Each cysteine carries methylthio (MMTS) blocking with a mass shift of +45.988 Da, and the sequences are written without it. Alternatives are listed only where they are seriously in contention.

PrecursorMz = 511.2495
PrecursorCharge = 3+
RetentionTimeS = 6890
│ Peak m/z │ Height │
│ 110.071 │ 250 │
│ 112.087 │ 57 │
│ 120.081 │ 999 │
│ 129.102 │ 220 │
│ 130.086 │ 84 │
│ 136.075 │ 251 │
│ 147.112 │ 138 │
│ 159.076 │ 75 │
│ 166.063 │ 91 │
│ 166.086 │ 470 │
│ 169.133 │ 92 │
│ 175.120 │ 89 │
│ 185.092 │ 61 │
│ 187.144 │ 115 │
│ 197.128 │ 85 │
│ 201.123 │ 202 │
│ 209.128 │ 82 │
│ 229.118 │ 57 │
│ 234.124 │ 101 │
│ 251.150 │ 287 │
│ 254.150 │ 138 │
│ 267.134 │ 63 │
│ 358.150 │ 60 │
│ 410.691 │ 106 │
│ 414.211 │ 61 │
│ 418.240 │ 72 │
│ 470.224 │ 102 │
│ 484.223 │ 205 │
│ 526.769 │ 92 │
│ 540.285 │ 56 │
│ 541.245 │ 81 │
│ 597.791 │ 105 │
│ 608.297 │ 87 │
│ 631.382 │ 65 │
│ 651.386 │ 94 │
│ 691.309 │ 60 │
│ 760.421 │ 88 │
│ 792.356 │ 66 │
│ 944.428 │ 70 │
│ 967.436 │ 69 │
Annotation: y1 +F at 166.086, y2 +T at 267.134, b2 +LH at 251.150, b3 +Y at 414.211, b5 +GH at 608.297, b7(2+) +PD at 410.691, b8 +F at 967.436, b8(2+) at 484.223, b10(2+) +IN at 597.791, internal HYG at 358.150, immonium H at 110.071, immonium F at 120.081, immonium Y at 136.075
Possible peptides:
- LHYGHPDFINATF	almost certain, 99%
Formula: C73H98N18O19
Monoisotopic mass: 1530.7256 Da
Explained intensity: 54%
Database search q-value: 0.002
Termini: one end was not made by the enzyme

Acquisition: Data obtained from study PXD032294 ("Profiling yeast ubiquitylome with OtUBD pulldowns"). The sample is from Saccharomyces cerevisiae. Sample conditions: material: whole cell lysate, affinity pulldown eluate; medium: YPD; time: mid-exponential phase. Peptides were generated by digestion with trypsin. MS/MS acquired on Q Exactive.